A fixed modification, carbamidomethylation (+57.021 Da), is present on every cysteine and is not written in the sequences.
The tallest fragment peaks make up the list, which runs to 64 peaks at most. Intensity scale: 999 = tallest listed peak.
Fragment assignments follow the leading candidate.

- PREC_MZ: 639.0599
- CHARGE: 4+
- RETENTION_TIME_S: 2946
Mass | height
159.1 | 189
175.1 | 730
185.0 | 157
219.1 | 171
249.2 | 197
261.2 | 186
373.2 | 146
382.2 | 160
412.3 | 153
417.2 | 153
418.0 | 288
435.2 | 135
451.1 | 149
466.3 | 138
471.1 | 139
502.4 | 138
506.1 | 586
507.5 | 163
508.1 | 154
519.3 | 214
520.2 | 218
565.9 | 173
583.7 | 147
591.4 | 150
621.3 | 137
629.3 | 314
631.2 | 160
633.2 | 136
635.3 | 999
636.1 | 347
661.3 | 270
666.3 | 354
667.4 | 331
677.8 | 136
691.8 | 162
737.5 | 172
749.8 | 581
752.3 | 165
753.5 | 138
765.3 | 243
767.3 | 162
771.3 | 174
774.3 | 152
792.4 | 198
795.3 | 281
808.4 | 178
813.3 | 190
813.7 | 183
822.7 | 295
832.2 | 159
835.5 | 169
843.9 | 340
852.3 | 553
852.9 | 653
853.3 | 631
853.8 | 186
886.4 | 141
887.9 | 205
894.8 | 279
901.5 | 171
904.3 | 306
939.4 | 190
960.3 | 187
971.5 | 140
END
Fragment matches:
y1 +R	175.1
y3 +ME	435.2
y4 +A	506.1
y5 +E	635.3
y13++	813.3
y14++ +Y	894.8
b5	519.3
b6 +F	666.3
b7 +V	765.3
b12++	737.5
b14++ +DD	852.9
y3-H2O	417.2
Putative peptide: SRGFAFVYFERIDDSKEAMER
P(correct): 0.99
Bond coverage: 10 of 20
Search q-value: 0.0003
Protein match: Transformer-2 protein homolog alpha (TRA2A, Q13595)
Protein positions: 159-179
Protein's organism: Homo sapiens
Order taken from the database: S1-A5, F9-I12, S15-K16, M19-E20

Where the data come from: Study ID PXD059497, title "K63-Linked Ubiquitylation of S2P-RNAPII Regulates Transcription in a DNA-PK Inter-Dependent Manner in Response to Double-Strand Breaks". The sample was taken from Homo sapiens. Experimental condition: strain: U2OS; material: cell lysate immunoprecipitate; treatment: neocarzinostatin; time: 2 h; antibody: control IgG; extract: immunoprecipitation, on-bead digestion. Digest: trypsin. Spectra were recorded on Orbitrap Fusion Lumos using HCD fragmentation. Fragment masses are of low resolution, good to about 0.5 m/z.